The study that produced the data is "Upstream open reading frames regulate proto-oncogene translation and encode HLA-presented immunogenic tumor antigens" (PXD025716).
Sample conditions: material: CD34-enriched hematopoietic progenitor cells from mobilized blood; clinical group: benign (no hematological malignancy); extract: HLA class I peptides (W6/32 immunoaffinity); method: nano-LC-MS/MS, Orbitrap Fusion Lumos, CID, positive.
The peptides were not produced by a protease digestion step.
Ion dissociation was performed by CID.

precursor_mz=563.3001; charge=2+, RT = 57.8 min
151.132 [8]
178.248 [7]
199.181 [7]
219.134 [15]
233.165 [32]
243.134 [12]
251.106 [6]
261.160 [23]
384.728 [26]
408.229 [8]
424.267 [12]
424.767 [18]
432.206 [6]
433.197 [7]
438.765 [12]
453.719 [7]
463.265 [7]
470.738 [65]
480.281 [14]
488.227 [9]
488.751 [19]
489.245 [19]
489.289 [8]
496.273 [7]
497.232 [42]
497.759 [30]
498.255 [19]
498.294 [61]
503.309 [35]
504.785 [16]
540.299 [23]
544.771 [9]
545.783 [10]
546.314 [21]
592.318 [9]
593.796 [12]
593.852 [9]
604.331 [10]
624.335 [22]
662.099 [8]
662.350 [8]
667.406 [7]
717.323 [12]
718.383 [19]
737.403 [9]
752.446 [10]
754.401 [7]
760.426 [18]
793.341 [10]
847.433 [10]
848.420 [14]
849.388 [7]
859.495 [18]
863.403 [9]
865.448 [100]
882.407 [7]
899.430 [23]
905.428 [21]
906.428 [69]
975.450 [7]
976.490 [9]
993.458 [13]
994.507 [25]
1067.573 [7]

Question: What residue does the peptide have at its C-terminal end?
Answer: Leucine or isoleucine, i.e. L/I.

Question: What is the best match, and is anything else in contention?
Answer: FLFNTENKL, 0.99

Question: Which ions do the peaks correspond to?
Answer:
604.331,y5
718.383,y6
865.448,y7
261.160,b2
408.229,b3
994.507,b8
497.759,b8^2
847.433,y7-H2O
848.420,y7-NH3
849.388,b7-NH3
976.490,b8-H2O
488.751,b8-H2O^2
489.245,b8-NH3^2
233.165,a2

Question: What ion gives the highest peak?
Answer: At m/z 865.448: y7, corresponding to the last 7 residues (FNTENKL), charge 1+.

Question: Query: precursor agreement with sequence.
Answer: Calculated m/z 563.3006 implies an error of -0.9 ppm.